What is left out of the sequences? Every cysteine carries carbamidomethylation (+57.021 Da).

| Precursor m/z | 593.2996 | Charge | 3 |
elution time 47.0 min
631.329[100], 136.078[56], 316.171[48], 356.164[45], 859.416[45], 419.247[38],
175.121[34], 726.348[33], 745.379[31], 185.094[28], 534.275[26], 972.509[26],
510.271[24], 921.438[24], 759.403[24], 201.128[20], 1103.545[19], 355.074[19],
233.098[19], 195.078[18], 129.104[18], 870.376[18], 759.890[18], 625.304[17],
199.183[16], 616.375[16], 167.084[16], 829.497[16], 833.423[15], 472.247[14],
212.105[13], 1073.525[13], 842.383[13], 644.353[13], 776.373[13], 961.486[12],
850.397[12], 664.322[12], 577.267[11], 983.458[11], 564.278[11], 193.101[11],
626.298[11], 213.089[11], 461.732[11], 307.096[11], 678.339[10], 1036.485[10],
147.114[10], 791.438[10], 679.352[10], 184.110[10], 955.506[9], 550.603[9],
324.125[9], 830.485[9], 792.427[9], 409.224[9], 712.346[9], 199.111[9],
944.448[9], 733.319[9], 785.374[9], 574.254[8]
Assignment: EMPPHIYAITDTAYR (0.99)
Modified residues: none; Elemental formula: C80H120N20O24S; Calculated monoisotopic mass: 1776.8505 Da; Matched intensity: 23%; Cleavages seen: 7 of 14; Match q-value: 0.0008; From protein: Myosin-9 (MYH9, P35579); Protein positions: 145-159; Precursor neutral mass: 1776.877 Da; Specificity: one end was not made by the enzyme; Order not shown by the fragments: E1-M2, P3-I6, Y7-I9, A13-Y14
Peak labels: {"136.078": "immonium Y", "175.121": "y1", "233.098": "a2", "409.224": "y3", "510.271": "y4", "574.254": "b5-H2O", "625.304": "y5", "726.348": "y6", "759.403": "y13^2", "850.397": "b7-H2O", "921.438": "b8-H2O", "1073.525": "y9"}

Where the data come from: Organism of origin: Homo sapiens. Proteolysis: trypsin. Mass spectrometer: Q Exactive. Fragmentation method: HCD.